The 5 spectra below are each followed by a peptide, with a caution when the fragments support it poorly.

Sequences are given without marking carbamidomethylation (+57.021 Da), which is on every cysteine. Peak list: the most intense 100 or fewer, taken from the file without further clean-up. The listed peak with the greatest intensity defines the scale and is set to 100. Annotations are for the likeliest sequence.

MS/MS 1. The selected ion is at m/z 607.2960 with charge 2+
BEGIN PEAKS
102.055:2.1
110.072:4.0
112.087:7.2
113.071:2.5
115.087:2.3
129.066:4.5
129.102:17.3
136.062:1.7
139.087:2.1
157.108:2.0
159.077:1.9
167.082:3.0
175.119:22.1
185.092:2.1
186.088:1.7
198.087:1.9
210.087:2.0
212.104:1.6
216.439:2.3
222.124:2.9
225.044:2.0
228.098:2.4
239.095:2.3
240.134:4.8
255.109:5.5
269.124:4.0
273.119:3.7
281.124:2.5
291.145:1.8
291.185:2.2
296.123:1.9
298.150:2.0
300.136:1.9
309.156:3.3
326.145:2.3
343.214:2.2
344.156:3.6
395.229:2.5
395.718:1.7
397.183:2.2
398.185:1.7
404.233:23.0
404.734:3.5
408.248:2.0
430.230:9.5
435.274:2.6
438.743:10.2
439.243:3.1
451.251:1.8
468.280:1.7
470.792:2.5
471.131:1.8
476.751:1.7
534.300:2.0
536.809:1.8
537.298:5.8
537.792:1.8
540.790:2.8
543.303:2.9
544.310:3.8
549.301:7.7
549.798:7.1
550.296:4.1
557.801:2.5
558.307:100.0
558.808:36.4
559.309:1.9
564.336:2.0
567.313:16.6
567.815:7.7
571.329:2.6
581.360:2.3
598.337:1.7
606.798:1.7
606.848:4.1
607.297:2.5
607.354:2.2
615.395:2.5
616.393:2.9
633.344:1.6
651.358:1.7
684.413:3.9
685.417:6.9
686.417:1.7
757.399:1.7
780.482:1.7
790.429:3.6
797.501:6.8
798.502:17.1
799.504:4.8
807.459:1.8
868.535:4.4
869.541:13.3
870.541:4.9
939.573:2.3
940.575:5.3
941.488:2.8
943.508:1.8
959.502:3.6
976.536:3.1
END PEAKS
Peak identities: no assignments
Top hit: not identified

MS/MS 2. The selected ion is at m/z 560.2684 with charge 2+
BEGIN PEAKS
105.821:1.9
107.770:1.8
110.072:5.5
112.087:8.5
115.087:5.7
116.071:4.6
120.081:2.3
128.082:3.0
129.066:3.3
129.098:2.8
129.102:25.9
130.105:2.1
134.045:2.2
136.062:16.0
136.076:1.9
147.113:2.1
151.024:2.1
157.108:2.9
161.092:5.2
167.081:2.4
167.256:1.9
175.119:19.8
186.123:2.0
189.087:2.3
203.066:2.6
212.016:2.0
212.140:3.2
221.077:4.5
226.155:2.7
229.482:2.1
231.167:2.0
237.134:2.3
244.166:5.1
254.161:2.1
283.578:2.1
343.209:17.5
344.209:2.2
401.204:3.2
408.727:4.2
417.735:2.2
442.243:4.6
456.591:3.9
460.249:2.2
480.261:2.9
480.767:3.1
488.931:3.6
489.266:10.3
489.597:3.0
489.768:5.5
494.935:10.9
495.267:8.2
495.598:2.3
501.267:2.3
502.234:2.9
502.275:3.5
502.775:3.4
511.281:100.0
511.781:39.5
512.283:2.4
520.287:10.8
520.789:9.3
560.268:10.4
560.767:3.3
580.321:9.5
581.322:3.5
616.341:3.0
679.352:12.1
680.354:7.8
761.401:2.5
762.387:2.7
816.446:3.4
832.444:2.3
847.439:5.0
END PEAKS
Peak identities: no assignments
Top hit: unidentified

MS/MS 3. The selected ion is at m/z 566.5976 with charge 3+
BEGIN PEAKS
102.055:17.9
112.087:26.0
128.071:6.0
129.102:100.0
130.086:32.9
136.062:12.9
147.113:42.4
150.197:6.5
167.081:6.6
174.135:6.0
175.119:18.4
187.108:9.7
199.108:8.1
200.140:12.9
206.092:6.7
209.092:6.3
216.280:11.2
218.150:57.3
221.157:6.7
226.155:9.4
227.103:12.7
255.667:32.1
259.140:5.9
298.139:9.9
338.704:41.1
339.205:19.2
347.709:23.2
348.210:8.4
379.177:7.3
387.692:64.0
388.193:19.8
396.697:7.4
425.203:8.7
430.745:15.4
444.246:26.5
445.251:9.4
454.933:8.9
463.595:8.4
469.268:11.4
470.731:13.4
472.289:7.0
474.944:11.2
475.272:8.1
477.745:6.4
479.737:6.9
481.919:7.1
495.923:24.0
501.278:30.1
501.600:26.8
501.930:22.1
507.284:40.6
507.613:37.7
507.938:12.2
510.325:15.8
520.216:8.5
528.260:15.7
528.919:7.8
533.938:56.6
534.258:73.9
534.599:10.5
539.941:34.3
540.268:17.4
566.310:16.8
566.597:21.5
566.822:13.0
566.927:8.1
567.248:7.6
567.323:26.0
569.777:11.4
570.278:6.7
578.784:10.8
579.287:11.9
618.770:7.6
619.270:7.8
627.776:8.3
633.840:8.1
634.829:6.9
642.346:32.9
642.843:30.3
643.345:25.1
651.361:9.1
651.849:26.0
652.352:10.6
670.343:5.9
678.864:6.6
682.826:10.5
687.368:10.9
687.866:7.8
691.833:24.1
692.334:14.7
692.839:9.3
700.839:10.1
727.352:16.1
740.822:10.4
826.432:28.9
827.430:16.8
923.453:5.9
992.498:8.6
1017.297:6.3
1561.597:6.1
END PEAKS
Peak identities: 147.113 y1 +K, 218.150 y2 +A, 444.246 y4 +PE, 642.346 y6 +PT, 826.432 y8 +PS, 221.157 b3++ +RKR, 627.776 b10++, 740.822 b12++ +PE, 129.102 y1-H2O, 130.086 y1-NH3, 200.140 y2-H2O, 992.498 y10-H3PO4, 510.325 b4-H3PO4, 255.667 b4-H3PO4++, 387.692 b6-H3PO4++, 479.737 b8-H3PO4++, 520.216 b8-NH3++, 578.784 b10-H3PO4++, 618.770 b10-H2O++, 691.833 b12-H3PO4++, 727.352 b13-H3PO4++, 533.938 p-H3PO4+++, 566.597 p+++, 298.139 internal-PEA, 425.203 internal-PTPE, 102.055 Imm-E, 112.087 Imm-R-NH3, 388.193 b6-H3PO4++ isotope, 445.251 y4 isotope, 566.927 p+++ isotope, 579.287 b10-H3PO4++ isotope, 619.270 b10-H2O++ isotope, 643.345 y6 isotope, 692.334 b12-H3PO4++ isotope, 692.839 b12-H3PO4++ 2nd isotope, 827.430 y8 isotope
Top hit: RKRS[Phospho]PS[Phospho]PSPTPEAK [probable]; else RKRS[Phospho]PSPS[Phospho]PTPEAK [outside chance]
The site of the modification is ambiguous.
Elemental formula: C65H114N22O27P2
Calculated mass: 1696.7699 Da
Share of listed intensity explained: 47%
Order not fixed by the main ion series: R1-R3, S4-S6, P7-S8, P9-T10, P11-E12

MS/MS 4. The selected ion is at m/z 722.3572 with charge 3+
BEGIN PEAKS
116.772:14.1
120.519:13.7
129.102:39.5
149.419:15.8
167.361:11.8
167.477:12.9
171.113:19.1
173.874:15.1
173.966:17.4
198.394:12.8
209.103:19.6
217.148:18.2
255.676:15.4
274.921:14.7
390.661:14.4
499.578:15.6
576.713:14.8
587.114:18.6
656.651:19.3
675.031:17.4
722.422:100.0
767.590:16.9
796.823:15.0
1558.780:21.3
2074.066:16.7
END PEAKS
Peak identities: no assignments
Top hit: unknown

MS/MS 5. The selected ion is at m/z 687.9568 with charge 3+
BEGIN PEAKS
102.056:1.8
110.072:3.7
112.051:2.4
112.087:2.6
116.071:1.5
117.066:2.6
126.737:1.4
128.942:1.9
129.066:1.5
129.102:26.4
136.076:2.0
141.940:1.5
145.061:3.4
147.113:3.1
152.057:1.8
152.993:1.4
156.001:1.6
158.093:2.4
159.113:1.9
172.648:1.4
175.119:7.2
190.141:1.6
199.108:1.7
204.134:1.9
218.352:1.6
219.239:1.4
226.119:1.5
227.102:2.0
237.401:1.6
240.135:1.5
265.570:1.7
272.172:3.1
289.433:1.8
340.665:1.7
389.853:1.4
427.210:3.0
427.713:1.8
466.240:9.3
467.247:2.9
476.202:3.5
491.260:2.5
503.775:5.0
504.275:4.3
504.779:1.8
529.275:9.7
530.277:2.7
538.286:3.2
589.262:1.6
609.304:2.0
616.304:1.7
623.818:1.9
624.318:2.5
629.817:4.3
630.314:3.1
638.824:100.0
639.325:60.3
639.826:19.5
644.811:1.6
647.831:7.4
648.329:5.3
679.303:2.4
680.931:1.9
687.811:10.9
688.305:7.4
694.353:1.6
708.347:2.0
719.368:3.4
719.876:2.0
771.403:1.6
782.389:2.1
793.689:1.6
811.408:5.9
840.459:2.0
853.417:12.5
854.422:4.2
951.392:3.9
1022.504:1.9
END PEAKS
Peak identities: no assignments
Top hit: not identified

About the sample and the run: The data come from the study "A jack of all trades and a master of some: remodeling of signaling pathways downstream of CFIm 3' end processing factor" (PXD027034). Origin (species): Homo sapiens. MS instrument: Q Exactive HF.